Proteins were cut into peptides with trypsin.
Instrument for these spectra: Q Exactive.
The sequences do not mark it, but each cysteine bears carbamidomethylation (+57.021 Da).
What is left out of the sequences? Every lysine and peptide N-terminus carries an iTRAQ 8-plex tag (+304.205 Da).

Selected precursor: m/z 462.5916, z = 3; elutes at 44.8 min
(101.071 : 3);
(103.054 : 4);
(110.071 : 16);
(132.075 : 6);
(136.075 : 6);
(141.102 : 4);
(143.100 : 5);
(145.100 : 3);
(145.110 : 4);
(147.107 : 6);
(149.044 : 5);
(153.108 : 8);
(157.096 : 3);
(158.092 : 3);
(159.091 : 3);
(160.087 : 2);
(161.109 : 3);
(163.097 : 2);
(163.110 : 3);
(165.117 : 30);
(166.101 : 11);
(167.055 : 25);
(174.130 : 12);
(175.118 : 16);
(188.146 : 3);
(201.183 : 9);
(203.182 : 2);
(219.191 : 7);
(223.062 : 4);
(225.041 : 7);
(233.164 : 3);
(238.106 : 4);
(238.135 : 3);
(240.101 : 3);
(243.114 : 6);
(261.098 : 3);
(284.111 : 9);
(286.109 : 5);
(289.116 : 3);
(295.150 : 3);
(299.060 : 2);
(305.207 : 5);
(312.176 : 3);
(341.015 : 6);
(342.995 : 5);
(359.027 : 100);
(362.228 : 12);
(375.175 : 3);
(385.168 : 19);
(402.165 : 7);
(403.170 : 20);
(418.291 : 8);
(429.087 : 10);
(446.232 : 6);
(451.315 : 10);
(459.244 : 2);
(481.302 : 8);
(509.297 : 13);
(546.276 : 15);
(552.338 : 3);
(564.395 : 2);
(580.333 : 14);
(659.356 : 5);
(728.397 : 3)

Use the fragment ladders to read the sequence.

With m/z 462.5916 and charge 3+, the precursor has a neutral mass of 1384.753 Da.

y ions: C-terminus first, starting mass water plus a proton (19.018):
y1 175.118: +156.100 = R
y2 312.176: +137.058 = H
y3 459.244: +147.068 = F
y4 546.276: +87.032 = S
y5 659.356: +113.080 = L/I
Difference between MH+ and the last y ion: 726.40 = an unread stretch

Reading from the N-terminal end, the b series starts at a proton (1.007):
b1 362.228: +361.221 = G with the terminal +304.21
b2 509.297: +147.069 = F
b3 580.333: +71.036 = A

Joining the ladders at b 580.333 and y 659.356: 147.08 = F

So the match is GFAFISFHR, and its mass works out to 1384.756 Da. The steps do not tell L from I, so the letters chosen there are not shown by the ladders.

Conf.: 99%
Fragment matches: 175.118: y1; 110.071: imm H; 546.276: y4; 580.333: b3; 509.297: b2; 362.228: b1; 481.302: a2; 659.356: y5; 158.092: y1-NH3; 295.150: y2-NH3; 552.338: a3; 312.176: y2; 459.244: y3